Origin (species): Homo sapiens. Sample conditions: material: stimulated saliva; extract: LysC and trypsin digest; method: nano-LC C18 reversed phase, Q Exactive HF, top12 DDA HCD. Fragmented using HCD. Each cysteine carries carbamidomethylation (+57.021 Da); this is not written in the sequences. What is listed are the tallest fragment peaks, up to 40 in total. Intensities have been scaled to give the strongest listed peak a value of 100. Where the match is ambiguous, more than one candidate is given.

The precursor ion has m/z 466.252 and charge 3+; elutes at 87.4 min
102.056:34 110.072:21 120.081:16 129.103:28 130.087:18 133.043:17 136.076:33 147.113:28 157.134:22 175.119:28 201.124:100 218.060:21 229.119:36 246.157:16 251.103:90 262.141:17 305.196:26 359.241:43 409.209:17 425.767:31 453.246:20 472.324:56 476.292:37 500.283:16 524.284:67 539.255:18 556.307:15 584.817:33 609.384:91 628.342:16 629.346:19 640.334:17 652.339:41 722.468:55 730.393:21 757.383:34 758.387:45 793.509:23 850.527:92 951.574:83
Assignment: VEGCTGALHILAR [0.99]
Modified residues: only the fixed ones | Elemental formula: C59H101N19O18S | Calculated mass: 1395.7293 Da | Share of listed intensity explained: 61% | Stretches of unproven order: V1-E2
Assigned peaks: 175.12 is y1 | 246.16 is y2 | 359.24 is y3 | 472.32 is y4 | 609.38 is y5 | 305.20 is y5(2+) | 722.47 is y6 | 793.51 is y7 | 850.53 is y8 | 425.77 is y8(2+) | 951.57 is y9 | 476.29 is y9(2+) | 556.31 is y10(2+) | 584.82 is y11(2+) | 229.12 is b2 | 640.33 is y12-H2O(2+) | 201.12 is a2 | 218.06 is GC internal | 102.06 is immonium E | 110.07 is immonium H | 133.04 is immonium C(cam)